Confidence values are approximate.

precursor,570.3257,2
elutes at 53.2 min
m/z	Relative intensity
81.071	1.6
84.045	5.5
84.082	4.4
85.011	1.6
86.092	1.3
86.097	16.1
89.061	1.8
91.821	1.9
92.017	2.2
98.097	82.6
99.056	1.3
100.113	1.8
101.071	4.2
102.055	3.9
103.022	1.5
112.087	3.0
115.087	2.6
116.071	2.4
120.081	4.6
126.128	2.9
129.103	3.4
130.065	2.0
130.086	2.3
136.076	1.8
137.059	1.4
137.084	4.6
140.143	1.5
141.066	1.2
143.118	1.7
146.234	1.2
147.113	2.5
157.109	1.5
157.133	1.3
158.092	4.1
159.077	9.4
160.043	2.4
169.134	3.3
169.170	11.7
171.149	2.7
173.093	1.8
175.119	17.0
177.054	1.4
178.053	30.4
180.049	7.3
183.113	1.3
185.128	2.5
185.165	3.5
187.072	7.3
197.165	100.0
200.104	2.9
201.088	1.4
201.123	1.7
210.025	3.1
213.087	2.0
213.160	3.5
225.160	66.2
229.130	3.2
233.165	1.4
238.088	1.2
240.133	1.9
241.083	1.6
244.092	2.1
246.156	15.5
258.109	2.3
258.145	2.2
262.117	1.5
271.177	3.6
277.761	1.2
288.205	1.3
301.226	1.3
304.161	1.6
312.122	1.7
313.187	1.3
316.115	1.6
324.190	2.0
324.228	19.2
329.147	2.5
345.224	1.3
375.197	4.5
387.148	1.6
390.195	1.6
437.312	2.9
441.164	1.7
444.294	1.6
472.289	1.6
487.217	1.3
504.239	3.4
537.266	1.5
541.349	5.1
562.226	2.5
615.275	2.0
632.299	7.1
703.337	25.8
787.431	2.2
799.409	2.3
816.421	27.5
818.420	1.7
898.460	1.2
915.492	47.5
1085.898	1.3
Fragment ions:
84.045  immonium E-H2O
86.097  immonium L/I
98.097  a1
101.071  immonium Q
102.055  immonium E
112.087  immonium R-NH3
157.109  y1-H2O
157.133  int(LA-CO)
158.092  y1-NH3
173.093  int(EA-CO)
175.119  y1
185.128  int(LA)
185.165  int(VL-CO)
197.165  a2
200.104  int(AQ)
201.088  int(EA)
213.160  int(VL)
225.160  b2
229.130  y2-NH3
246.156  y2
258.109  int(QE)
313.187  int(LAQ)
324.228  b3
329.147  int(AQE)
375.197  y3
387.148  int(QEE)
437.312  b4
487.217  y4-NH3
504.239  y4
615.275  y5-NH3
632.299  y5
703.337  y6
816.421  y7
898.460  y8-NH3
915.492  y8
Putative IDs:
- [Delta:H(2)C(2)]-VVVLAQEEAR: 0.80
- something unlisted: 0.20
Neutral mass: 1138.637 Da

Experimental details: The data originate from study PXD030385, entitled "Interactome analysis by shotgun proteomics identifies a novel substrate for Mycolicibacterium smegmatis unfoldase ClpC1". Source species: Mycolicibacterium smegmatis MC2 155. Recorded for this sample: strain: MC2155; treatment: anti-FLAG co-immunoprecipitation. Cleavage enzyme: trypsin. The experiment used Q Exactive as its mass spectrometer.